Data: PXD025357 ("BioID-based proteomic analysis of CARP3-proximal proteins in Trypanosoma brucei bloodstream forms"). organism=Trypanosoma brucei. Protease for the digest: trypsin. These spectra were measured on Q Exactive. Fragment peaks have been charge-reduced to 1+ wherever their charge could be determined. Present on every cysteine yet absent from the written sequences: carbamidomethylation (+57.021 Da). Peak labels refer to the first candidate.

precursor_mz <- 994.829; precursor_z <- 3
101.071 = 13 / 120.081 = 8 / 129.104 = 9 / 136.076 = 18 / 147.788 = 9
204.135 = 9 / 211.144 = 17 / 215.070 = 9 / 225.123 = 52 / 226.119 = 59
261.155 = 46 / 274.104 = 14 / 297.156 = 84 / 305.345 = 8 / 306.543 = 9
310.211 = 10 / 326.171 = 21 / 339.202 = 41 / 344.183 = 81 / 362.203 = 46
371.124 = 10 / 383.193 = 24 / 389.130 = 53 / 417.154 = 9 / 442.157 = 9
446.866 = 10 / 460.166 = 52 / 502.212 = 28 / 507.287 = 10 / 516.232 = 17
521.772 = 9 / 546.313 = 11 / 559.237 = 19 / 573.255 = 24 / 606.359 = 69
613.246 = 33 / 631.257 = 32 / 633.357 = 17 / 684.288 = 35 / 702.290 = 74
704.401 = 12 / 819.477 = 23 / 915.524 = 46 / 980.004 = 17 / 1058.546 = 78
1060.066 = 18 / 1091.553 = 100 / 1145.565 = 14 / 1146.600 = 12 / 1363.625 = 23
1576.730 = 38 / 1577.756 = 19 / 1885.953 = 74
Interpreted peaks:
mz,ion
204.135,y2 +GK
261.155,y3 +G
362.203,y4 +T
633.357,y7 +SAL
704.401,y8 +A
1058.546,y11 +PEQ
1145.565,y12 +S
1885.953,y20
1091.553,y23++ +PQA
344.183,b3 +[Acetyl]-SLT
516.232,b5 +GD
631.257,b6 +D
702.290,b7 +A
129.104,y1-H2O
225.123,b2-H2O
326.171,b3-H2O
383.193,b4-H2O
613.246,b6-H2O
684.288,b7-H2O
211.144,int PL
226.119,int PQ
274.104,int TGD
297.156,int PQA
310.211,int PLV
389.130,int TGDD
606.359,int PQAPLV
101.071,immonium Q
Leading candidate: [Acetyl]-SLTGDDAVPQAPLVGGVAM[Oxidation]SPEQASALTGGK, fairly confident
PTMs: acetylation on the N-terminus and oxidation on M19
Share of listed intensity explained: 69%
Organism: Trypanosoma brucei
Stretches of unproven order: S1-T3, G4-D5, P9-A11, P12-M19, P21-Q23, S25-L27, G30-K31